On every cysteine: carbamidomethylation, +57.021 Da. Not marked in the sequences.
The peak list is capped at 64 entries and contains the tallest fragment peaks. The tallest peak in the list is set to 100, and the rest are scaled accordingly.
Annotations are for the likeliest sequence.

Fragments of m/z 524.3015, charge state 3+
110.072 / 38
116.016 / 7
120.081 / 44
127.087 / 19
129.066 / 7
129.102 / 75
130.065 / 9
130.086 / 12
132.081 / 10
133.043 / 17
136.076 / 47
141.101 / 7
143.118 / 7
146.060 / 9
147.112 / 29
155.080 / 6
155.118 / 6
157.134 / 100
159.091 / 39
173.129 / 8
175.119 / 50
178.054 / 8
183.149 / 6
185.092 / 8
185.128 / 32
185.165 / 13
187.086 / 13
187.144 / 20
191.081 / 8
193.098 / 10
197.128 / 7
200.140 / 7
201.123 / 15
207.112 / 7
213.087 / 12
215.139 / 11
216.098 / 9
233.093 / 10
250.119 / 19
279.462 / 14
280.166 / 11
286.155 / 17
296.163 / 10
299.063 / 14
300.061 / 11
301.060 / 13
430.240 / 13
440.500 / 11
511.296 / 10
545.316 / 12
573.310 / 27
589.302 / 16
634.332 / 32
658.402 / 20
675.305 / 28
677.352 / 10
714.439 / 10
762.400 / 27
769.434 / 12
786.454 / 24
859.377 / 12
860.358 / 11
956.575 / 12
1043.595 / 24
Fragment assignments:
ion	m/z
y1 +R	175.119
y4 +QNK	545.316
y5 +L	658.402
y6 +Q	786.454
y9 +SGL	1043.595
b2 +AI	185.128
y6-NH3	769.434
b3-H2O	296.163
a2	157.134
Ranking: {"AIETLSGLQLQNKR": 0.99}
Mods: none
Theoretical neutral mass: 1569.8839 Da
Precursor error: -0.8 ppm
Matched intensity: 24%
Cleavages seen: 6 of 13
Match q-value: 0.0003
Observed mass: 1569.883 Da
Order not fixed by the main ion series: A1-I2, E3-L5, S6-L8, Q11-K13

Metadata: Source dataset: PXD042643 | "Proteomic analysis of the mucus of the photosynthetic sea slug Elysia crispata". The sample was taken from Elysia crispata. Sample details: material: mucus; time: adult. Peptides were generated by digestion with trypsin. MS/MS on Q Exactive, fragmentation by HCD.